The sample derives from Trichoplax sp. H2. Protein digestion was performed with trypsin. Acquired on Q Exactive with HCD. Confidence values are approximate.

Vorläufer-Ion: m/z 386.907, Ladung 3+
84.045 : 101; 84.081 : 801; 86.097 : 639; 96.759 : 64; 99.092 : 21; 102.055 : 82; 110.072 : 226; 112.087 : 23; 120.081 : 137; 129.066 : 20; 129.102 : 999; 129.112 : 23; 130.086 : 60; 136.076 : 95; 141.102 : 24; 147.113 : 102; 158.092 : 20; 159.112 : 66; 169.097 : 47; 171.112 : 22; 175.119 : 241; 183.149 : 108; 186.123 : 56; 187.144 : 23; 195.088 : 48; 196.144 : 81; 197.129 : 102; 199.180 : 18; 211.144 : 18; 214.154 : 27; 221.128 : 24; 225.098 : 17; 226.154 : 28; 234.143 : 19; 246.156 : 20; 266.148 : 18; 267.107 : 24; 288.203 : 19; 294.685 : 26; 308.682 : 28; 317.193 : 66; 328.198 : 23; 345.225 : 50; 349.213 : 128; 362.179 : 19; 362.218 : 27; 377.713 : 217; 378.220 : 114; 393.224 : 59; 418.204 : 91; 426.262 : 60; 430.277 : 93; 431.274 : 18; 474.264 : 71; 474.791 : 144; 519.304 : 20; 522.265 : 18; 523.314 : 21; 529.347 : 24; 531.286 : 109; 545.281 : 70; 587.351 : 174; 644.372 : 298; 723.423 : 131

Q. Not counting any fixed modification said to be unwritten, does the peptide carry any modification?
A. No, none.

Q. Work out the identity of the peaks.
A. 175.119 y1, 246.156 y2, 317.193 y3, 430.277 y4, 529.347 y5, 723.423 y7, 362.218 y7^2+, 426.262 y8^2+, 474.791 y9^2+, 523.314 y10^2+, 349.213 y10^3+, 211.144 b2, 158.092 y1-NH3, 183.149 a2, 519.304 internal-PKGHV, 84.081 Imm-K-NH3, 86.097 Imm-L/I, 110.072 Imm-H, 112.087 Imm-R-NH3, 129.112 Imm-R

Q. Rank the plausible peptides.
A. LPPKGHVIAAR
Match confidence: very strong
Alternative assignments: none in contention